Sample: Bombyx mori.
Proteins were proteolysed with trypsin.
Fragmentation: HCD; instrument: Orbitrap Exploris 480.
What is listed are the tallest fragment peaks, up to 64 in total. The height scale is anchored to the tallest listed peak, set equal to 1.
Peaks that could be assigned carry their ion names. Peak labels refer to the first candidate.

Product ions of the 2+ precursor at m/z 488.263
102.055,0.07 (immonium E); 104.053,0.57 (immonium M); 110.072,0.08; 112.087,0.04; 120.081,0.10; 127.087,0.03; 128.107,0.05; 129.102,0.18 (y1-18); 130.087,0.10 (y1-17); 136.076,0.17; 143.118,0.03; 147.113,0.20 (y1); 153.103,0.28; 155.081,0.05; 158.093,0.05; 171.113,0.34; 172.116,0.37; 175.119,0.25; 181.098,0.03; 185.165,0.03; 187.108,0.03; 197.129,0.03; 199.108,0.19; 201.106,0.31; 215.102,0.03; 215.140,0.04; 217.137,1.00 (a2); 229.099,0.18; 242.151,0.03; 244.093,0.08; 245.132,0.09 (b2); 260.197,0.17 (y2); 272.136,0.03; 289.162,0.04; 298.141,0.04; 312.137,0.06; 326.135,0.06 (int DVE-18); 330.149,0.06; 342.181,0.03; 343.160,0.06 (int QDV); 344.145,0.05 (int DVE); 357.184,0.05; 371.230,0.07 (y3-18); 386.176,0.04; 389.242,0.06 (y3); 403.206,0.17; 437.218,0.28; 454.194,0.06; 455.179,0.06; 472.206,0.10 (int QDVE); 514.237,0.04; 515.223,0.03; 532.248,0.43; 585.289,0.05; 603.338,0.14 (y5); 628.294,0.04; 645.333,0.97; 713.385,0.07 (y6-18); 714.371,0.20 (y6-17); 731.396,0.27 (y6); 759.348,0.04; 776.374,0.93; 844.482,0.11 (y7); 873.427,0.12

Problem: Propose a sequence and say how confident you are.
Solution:
* MIQDVELK [secure]

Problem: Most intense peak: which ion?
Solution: For m/z 217.137, the assignment is a2: the first 2 residues (MI), charge 1+, minus CO.